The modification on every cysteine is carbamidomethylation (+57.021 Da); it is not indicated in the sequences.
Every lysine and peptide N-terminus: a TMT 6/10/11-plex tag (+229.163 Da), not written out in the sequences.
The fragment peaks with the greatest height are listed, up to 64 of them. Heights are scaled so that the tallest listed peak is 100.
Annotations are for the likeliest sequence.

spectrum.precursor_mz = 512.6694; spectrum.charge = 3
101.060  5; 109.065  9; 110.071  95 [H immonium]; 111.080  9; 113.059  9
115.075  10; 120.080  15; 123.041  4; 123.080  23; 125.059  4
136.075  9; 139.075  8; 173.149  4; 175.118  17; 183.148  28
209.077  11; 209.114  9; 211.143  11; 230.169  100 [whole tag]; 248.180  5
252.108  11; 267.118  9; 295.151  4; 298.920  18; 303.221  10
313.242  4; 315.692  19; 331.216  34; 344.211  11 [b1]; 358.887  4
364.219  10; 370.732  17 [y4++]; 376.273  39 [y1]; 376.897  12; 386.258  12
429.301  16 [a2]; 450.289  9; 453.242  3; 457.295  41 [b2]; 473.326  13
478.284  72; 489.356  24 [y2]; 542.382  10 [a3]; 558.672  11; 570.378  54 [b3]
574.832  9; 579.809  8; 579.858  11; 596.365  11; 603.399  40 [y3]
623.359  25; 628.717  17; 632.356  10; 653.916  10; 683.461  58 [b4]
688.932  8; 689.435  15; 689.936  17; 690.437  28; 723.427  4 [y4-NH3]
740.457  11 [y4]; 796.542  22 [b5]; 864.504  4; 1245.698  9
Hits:
1. NLLLIHNLK	99%
Modified residues: only the fixed ones | Chemical formula: C66[13C]8H128N16[15N]2O16 | Theoretical neutral mass: 1534.9965 Da | Precursor error: -6.6 ppm | Share of listed intensity explained: 46% | Cleavages seen: 8 of 8 | Order not fixed by the main ion series: none

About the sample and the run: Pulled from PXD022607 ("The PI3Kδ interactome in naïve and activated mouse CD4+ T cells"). The analysed material came from Mus musculus. Sample conditions: material: CD4+ T cell blasts; extract: streptavidin affinity purification; mixed: p110δ-AviTag vs control pull-down, unstimulated vs TCR-stimulated. enzyme=trypsin. Setup: Q Exactive Plus, HCD.